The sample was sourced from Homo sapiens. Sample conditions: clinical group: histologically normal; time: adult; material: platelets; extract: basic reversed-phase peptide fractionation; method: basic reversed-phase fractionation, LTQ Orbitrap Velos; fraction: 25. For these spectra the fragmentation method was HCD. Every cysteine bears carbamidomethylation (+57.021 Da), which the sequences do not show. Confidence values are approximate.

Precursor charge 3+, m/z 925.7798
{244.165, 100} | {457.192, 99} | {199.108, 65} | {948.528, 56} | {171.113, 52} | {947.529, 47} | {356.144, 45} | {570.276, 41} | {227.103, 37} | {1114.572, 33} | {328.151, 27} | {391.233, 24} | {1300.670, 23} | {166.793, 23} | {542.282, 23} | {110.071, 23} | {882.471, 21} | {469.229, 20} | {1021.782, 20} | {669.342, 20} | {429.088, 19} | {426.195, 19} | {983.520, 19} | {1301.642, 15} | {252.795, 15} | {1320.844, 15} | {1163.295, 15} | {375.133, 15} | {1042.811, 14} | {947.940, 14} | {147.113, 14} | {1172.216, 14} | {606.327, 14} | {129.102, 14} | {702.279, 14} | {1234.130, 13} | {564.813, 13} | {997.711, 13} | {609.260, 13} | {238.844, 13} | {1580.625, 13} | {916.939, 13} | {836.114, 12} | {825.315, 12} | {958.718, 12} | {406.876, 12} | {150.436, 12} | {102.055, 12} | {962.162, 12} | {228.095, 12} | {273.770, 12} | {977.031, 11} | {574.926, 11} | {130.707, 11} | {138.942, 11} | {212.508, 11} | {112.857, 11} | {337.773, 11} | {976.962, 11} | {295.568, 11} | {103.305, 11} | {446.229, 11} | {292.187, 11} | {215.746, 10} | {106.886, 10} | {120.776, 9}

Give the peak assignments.
102.06 = immonium E, 110.07 = immonium H, 129.10 = y1-H2O, 147.11 = y1, 171.11 = a2, 199.11 = b2, 227.10 = internal PE, 244.17 = y2, 328.15 = b3, 356.14 = internal PEE, 391.23 = y3, 426.20 = internal VDPN, 457.19 = b4, 469.23 = internal PEEI, 542.28 = a5, 570.28 = b5, 606.33 = y5, 669.34 = b6, 882.47 = y7, 983.52 = y8, 1114.57 = y9, 1300.67 = y11

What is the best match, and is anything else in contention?
TPEEIVDPNVDEHSVMTYLSQFPK (firm)